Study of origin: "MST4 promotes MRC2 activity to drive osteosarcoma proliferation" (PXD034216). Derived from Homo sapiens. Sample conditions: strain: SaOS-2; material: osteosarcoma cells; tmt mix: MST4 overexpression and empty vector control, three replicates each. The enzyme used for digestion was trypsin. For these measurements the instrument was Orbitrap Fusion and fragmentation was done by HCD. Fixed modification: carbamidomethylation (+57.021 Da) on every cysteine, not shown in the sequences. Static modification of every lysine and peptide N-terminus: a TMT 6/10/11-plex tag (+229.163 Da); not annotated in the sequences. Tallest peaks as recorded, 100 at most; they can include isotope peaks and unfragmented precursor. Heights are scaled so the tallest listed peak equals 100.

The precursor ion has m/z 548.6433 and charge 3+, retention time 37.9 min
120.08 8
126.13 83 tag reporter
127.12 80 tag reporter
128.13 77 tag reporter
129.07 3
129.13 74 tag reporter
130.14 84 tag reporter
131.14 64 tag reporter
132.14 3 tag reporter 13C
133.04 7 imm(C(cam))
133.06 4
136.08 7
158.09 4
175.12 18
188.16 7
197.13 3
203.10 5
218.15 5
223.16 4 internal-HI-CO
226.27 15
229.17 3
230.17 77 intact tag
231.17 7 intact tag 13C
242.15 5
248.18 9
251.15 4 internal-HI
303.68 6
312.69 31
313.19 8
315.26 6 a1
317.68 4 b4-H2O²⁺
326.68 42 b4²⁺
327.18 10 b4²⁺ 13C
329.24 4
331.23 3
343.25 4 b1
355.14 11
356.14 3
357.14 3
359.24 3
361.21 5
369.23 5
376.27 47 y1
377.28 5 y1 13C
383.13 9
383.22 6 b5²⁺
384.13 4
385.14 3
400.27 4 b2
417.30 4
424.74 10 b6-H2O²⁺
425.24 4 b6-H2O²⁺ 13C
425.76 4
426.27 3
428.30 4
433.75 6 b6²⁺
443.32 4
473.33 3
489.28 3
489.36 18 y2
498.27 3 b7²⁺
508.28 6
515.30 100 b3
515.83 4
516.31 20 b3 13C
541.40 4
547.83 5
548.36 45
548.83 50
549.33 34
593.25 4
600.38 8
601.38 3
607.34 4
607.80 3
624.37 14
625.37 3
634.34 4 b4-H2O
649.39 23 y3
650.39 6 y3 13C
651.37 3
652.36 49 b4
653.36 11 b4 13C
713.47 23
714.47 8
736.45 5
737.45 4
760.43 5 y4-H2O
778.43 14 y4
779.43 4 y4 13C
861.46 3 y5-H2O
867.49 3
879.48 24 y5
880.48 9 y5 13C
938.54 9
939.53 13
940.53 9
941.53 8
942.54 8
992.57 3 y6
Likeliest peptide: IGDHITECLK - 0.99
Modified residues: only the fixed ones; Explained intensity: 67%; From protein: Chromodomain-helicase-DNA-binding protein 1 (CHD1, O14646); Location: 1454-1463; Species: Homo sapiens; Residues whose order the peaks leave open: none